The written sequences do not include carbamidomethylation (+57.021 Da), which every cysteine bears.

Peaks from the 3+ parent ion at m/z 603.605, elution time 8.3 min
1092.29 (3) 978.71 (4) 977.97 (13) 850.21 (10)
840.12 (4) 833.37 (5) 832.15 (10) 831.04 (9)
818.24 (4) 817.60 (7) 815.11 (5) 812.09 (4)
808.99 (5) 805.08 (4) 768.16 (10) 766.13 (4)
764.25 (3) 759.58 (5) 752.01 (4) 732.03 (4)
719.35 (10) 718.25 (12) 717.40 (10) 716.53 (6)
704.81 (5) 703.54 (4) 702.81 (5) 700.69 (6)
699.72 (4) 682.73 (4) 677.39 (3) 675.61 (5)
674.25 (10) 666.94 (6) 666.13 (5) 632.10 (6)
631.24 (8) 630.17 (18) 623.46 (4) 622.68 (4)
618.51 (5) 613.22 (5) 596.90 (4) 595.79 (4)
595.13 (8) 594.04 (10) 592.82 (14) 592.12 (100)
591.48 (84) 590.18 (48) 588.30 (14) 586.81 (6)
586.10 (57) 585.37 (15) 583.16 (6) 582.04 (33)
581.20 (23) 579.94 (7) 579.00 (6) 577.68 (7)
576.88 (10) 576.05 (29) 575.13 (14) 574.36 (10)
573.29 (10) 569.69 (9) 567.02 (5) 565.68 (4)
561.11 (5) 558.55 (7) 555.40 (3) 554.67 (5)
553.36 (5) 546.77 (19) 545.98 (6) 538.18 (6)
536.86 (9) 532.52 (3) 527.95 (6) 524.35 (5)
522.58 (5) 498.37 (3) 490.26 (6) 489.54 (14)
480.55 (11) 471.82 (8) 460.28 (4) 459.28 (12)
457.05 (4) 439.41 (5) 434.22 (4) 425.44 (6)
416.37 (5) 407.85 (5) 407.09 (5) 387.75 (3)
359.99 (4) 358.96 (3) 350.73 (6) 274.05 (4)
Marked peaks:
274.05,y2 +VR
459.28,y4 +GQ
573.29,y5 +N
630.17,y6 +G
717.40,y7 +S
588.30,b5
850.21,b7 +DM[+15.9949]
489.54,b8 2+ +Q
1092.29,b9 +N
546.77,b9 2+
590.18,b10 2+ +S
768.16,b14 2+
581.20,b10-H2O 2+
480.55,y9 2+ or b8-H2O 2+
631.24,y6 isotope
Sequence: KAEMQDM[+15.9949]QNSGNGQVR [0.55]; or KAEM[+15.9949]QDMQNSGNGQVR [0.45]
Protein: Large ribosomal subunit assembly factor BipA (bipA, A0A2T5IRC9) | Residues: 427-442 | Measured neutral mass: 1807.793 Da

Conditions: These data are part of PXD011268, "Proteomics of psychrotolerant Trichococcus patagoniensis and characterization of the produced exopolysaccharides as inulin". Sample species: Trichococcus patagoniensis. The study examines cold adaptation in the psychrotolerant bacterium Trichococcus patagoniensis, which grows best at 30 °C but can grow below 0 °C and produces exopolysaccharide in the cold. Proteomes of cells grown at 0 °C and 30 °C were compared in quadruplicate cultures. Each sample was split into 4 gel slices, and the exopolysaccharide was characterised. Sample conditions: strain: DSM 18806T; material: cells; treatment: growth at 0 °C; extract: French press lysate, in-gel tryptic digest; fraction: gel slice b. Proteins were subjected to digestion with trypsin. Spectra were acquired by CID fragmentation; the instrument was LTQ Orbitrap. Fragment masses are of low resolution, good to about 0.5 m/z.